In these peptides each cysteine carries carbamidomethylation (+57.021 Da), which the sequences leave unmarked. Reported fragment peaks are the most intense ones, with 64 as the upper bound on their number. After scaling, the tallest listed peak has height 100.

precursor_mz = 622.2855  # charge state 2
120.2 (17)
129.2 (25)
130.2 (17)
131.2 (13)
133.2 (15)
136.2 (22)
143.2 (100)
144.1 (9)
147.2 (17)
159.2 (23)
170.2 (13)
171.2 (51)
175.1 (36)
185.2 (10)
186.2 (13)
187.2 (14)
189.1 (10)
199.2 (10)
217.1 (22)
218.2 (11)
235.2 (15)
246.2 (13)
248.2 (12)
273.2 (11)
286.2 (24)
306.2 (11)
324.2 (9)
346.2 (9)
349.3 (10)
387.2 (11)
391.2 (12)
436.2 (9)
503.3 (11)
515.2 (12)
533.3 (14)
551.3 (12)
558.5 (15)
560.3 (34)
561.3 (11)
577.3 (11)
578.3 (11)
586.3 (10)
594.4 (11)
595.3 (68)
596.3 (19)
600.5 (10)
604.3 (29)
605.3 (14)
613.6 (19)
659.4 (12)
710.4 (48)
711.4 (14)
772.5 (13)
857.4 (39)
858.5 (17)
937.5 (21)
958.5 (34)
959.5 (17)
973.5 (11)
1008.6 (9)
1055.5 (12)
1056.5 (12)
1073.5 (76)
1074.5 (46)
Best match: AVDTFDGFTDR [99%]
Mods: none
Elemental formula: C54H78N14O20
Error: +3.8 ppm
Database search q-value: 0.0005
Taxon: Trypanosoma brucei
Identified fragments: imm F 120.2, a2 143.2, b2 171.2, y1 175.1, y2-NH3 273.2, b3 286.2, b4 387.2, y3 391.2, y5-H2O 577.3, y5 595.3, y5 13C 596.3, p-H2O^2 613.6, y6 710.4, y6 13C 711.4, y7 857.4, y7 13C 858.5, y8 958.5, y8 13C 959.5, y9-H2O 1055.5, y9-NH3 1056.5, y9 1073.5, y9 13C 1074.5

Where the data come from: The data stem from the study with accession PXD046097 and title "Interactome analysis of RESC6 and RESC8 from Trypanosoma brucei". The sample originates from Trypanosoma brucei. Recorded for this sample: strain: procyclic form 29-13; material: mitochondrial extract; extract: streptavidin pulldown of biotinylated proteins; genotype: RESC6-TurboID, RESC14 RNAi. enzyme=trypsin. These are HCD spectra acquired on Orbitrap Fusion Lumos. Expect fragment mass errors of up to 0.5 m/z.